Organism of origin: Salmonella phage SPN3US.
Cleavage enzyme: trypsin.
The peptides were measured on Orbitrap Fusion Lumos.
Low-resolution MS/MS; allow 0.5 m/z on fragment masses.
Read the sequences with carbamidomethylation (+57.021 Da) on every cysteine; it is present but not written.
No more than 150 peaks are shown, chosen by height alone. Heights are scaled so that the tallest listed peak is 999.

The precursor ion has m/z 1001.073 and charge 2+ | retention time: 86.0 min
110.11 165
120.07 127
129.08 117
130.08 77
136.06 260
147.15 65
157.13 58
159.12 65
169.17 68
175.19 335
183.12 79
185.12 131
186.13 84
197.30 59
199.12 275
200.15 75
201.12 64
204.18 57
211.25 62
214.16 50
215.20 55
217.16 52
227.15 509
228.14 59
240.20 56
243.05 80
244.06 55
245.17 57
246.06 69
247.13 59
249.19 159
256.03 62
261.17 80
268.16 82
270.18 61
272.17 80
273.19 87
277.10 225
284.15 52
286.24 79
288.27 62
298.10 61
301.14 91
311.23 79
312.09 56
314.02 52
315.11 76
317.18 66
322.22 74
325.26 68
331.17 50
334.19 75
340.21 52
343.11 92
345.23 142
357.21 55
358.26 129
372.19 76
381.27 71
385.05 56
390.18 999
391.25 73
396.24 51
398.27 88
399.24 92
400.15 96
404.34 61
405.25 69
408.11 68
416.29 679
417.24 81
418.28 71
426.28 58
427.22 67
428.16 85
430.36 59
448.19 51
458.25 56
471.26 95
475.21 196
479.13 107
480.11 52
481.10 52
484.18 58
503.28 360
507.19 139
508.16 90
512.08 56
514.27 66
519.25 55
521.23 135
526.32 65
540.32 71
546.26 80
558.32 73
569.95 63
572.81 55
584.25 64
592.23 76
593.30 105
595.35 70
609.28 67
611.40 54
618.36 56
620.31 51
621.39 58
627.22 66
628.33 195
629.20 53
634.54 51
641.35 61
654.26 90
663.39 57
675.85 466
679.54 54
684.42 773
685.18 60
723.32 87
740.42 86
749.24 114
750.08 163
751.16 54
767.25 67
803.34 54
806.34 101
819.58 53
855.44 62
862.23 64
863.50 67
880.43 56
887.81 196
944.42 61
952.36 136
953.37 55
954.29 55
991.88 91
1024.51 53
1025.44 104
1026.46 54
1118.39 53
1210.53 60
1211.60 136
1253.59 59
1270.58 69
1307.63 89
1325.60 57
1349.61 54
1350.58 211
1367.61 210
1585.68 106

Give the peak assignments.
175.19 y1, 288.27 y2, 416.29 y3, 628.33 y5, 1367.61 y11, 684.42 y11++, 750.08 y12++, 806.34 y13++, 227.15 b2, 390.18 b3, 503.28 b4, 157.13 y1-H2O, 270.18 y2-H2O, 398.27 y3-H2O, 399.24 y3-NH3, 514.27 y4-NH3, 372.19 b3-H2O, 199.12 a2, 475.21 a4, 991.88 precursor-H2O++, 136.06 imm. Y, 391.25 b3 isotope, 417.24 y3 isotope, 629.20 y5 isotope

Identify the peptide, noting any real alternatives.
1. LIYLMPPYIIRPDQLR, firm, 99%

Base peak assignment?
At m/z 390.18 the ion is b3, which denotes the first 3 residues (LIY), charge 1+.

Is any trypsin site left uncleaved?
No, none.

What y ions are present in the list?
y1, y2, y3, y5, y11, y12 and y13.